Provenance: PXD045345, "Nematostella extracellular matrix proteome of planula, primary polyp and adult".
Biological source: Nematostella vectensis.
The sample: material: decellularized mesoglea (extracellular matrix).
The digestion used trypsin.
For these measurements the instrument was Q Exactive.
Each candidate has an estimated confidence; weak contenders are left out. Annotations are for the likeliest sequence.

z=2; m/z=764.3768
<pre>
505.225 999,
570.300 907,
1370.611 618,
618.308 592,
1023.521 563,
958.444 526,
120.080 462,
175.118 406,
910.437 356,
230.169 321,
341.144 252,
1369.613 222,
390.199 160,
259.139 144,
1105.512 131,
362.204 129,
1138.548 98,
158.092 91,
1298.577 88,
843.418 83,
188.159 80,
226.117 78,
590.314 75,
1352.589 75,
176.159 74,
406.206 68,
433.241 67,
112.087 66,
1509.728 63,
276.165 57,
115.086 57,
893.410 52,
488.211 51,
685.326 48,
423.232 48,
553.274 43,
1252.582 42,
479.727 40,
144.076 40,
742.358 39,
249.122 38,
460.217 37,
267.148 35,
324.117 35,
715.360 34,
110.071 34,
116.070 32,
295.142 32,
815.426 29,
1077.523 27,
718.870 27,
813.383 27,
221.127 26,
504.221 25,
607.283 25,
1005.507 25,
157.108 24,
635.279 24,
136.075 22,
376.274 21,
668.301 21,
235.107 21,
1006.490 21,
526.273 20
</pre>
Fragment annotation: y1 +R = 175.118, y2 +T = 276.165, y3 +F = 423.232, y4 +F = 570.300, y5 +D = 685.326, y6 +Q = 813.383, y7 +P = 910.437, y8 +L = 1023.521, y9 +D = 1138.548, b1 +[TMT6plex]-C[Carbamidomethyl] = 390.199, b2 +D = 505.225, b3 +L = 618.308, b4 +P = 715.360, b5 +Q = 843.418, b6 +D = 958.444, b7 +F = 1105.512, b8 +F = 1252.582, y1-H2O = 157.108, y1-NH3 = 158.092, y2-NH3 = 259.139, y3-NH3 = 406.206, y4-NH3 = 553.274, y5-NH3 = 668.301, y7-NH3 = 893.410, y8-H2O = 1005.507, y8-NH3 = 1006.490, a1 = 362.204, a3 = 590.314, a5 = 815.426, a7 = 1077.523, FT-CO internal = 221.127, PQ internal = 226.117, FT internal = 249.122, FF-CO internal = 267.148, FF internal = 295.142, PQD internal = 341.144, PQDF internal = 488.211, PQDFF internal = 635.279, imm R-NH3 = 112.087, imm F = 120.080, whole tag = 230.169
Proposed sequence: [TMT6plex]-C[Carbamidomethyl]DLPQDFFTR (prob. 99%)
Precursor mass error: -0.0 ppm
Cleavages seen: 9 of 9
Observed mass: 1526.739 Da